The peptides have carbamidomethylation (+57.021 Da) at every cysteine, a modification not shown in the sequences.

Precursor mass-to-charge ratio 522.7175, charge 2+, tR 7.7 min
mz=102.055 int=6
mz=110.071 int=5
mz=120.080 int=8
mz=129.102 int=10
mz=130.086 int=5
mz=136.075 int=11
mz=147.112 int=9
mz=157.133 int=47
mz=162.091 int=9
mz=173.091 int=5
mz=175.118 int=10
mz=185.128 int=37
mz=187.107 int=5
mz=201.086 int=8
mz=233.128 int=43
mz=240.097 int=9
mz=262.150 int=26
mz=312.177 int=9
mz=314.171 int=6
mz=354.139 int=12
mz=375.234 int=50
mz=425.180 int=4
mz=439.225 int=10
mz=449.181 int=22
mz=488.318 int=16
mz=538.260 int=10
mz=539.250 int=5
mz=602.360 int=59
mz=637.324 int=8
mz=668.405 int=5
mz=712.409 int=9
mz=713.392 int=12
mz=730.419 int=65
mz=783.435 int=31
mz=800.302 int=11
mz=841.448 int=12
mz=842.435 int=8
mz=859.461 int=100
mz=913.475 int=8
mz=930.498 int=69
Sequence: FPCEFCGK
ID confidence: probable
Next best: none close
Modifications: only the fixed ones
Molecular formula: C46H65N11O13S2
Monoisotopic mass: 1043.4205 Da
Cleavages seen: 3 of 7
Order not shown by the fragments: C3-G7
Matched peaks: 147.11 -> y1; 800.30 -> y6; 449.18 -> y7²⁺; 129.10 -> y1-H2O; 130.09 -> y1-NH3; 187.11 -> y2-NH3; 102.06 -> imm. E; 120.08 -> imm. F
Likely co-fragmented peptide: LAEQNILSR/2 at m/z 522.30, with 175.12 -> y1; 185.13 -> b2; 262.15 -> y2; 314.17 -> b3; 375.23 -> y3; 488.32 -> y4; 602.36 -> y5; 730.42 -> y6; 859.46 -> y7; 930.50 -> y8

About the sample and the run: Proteins were cut into peptides with trypsin. The peptides were measured on Orbitrap Fusion Lumos.